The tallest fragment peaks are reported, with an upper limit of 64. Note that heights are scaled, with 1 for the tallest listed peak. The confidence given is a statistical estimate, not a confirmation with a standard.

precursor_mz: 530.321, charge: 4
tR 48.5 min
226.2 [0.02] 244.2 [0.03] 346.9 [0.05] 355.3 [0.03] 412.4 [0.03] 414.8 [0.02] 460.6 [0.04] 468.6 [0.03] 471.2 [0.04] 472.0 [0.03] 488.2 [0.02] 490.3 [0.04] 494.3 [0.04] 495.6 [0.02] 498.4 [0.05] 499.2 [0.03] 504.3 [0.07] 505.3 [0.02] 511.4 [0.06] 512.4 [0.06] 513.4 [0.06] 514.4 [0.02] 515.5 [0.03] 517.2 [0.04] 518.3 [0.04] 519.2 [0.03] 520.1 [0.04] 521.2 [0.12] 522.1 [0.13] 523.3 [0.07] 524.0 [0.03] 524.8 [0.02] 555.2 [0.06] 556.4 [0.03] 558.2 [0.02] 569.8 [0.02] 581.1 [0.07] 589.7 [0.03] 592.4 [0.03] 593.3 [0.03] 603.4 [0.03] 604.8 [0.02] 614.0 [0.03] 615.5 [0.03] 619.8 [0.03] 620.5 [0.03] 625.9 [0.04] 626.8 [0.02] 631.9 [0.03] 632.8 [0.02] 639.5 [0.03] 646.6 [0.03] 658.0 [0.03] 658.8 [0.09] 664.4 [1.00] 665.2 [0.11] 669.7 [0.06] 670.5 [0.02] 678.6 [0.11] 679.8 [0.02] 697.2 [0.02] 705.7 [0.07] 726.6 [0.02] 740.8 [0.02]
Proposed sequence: KPLRVDLILENTSKVPAPK - very high, 99%
Formula: C96H168N26O27; Calculated mass: 2117.2572 Da; Bond coverage: 4 of 18; Protein: Ribosome biogenesis protein NOP53 (NOP53, Q9NZM5); Taxon: Homo sapiens; Neutral mass: 2117.255 Da
Assigned peaks:
  244.2 y(2)
  511.4 y(5)
  664.4 y(18)^3
  726.6 y(7)

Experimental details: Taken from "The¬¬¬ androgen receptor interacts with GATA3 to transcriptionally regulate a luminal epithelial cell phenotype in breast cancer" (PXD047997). The sample originates from Homo sapiens. Experimental condition: material: breast cancer cell line chromatin; extract: chromatin immunoprecipitation (RIME). Enzyme: trypsin. The fragmentation method was CID, and the measurements were made on LTQ Orbitrap Velos. MS2 resolution: low (0.5 m/z tolerance).